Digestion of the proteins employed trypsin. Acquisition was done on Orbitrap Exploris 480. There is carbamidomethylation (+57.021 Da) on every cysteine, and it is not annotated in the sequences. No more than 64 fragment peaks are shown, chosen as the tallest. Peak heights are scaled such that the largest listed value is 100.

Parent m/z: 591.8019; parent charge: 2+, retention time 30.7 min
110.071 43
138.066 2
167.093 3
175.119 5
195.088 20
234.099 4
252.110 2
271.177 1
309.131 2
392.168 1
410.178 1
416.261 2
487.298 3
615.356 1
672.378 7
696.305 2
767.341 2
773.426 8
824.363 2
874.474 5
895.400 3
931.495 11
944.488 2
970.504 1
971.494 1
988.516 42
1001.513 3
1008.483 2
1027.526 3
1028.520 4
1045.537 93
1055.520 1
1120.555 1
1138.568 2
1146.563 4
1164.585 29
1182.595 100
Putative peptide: HGGGTTGQAGALR, probability 99%
PTMs: none; Chemical formula: C47H79N19O17; Theoretical neutral mass: 1181.5901 Da; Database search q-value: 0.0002; Observed mass: 1181.589 Da; Order not shown by the fragments: none
Annotation:
| m/z | ion |
|---|---|
| 1182.595 | prec+ |
| 1045.537 | y12+ |
| 110.071 | immonium H |
| 988.516 | y11+ |
| 195.088 | b2+ |
| 931.495 | y10+ |
| 773.426 | y8+ |
| 672.378 | y7+ |
| 874.474 | y9+ |
| 175.119 | y1+ |
| 234.099 | b3-H2O+ |
| 1028.520 | y12-NH3+ |
| 167.093 | a2+ |
| 895.400 | b11+ |
| 487.298 | y5+ |
| 1027.526 | y12-H2O+ |
| 824.363 | b10+ |
| 767.341 | b9+ |
| 416.261 | y4+ |
| 309.131 | b4+ |
| 252.110 | b3+ |
| 1008.483 | b12+ |
| 696.305 | b8+ |
| 971.494 | y11-NH3+ |
| 410.178 | b5+ |
| 615.356 | y6+ |
| 392.168 | b5-H2O+ |
| 970.504 | y11-H2O+ |
| 271.177 | y2-NH3+ |